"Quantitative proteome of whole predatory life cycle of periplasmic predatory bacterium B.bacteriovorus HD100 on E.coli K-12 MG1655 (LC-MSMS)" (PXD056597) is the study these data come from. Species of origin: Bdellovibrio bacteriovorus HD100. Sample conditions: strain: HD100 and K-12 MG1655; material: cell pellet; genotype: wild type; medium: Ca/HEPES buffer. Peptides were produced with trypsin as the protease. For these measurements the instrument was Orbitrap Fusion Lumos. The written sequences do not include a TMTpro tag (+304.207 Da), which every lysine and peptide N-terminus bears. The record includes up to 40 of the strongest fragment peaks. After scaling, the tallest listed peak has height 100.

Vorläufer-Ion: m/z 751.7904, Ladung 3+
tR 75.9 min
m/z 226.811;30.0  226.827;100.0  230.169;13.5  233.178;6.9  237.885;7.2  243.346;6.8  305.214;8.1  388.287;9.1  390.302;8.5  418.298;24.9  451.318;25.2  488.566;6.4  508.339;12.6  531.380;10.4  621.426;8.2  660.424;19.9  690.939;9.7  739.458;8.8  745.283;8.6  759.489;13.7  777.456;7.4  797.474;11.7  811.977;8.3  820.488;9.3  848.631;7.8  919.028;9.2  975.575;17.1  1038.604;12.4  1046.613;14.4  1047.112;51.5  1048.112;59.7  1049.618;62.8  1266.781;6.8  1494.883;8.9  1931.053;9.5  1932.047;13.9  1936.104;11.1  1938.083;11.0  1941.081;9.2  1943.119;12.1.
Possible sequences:
1. LIEVNNGKYLNVIR (confidence 99%)
Calculated mass: 2252.3502 Da
Intensity explained: 20%
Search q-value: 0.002
From protein: KAP NTPase domain-containing protein (Bd0194, Q6MR98)
Taxon: Bdellovibrio bacteriovorus
Measured neutral mass: 2252.349 Da
Ion assignments:
418.298,b1+
660.424,b3+
759.489,b4+
797.474,y11++
531.380,b2+
820.488,b9++
1494.883,y10+
390.302,a1+
811.977,b9-NH3++
305.214,tag ion
777.456,y6+
1266.781,y8+